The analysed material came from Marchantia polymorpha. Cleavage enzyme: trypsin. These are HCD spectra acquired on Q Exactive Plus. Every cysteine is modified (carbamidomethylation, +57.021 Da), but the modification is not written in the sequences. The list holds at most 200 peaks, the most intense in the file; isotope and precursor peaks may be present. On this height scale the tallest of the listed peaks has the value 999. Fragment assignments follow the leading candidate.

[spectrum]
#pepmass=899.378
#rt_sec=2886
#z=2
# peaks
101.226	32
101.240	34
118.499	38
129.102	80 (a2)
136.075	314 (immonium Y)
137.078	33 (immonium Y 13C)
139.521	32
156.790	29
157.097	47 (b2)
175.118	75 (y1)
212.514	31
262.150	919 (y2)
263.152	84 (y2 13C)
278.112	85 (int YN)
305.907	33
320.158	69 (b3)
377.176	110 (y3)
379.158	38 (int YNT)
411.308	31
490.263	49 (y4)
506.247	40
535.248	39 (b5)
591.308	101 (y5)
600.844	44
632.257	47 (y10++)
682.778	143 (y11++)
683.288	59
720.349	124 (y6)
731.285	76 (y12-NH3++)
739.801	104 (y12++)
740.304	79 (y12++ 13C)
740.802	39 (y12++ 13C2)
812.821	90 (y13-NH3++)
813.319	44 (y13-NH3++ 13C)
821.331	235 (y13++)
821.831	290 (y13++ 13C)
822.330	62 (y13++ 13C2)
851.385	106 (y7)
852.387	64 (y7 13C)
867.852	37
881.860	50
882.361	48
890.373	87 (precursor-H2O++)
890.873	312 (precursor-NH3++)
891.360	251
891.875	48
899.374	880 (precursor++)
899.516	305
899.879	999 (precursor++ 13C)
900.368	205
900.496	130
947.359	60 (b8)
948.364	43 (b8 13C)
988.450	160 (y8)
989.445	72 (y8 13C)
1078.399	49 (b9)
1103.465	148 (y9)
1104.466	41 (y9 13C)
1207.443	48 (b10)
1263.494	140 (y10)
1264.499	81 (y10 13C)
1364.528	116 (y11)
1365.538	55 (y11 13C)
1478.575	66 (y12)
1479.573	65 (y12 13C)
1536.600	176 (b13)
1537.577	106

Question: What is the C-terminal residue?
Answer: Arginine (R).

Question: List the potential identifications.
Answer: GVYNTCDHMETLDSR
Posterior probability: 99%

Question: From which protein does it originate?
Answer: Glucose-6-phosphate 1-dehydrogenase (Mp_7g18890, A0AAF6C188), residues 252 to 266; it is shared, with other genes numbering 1.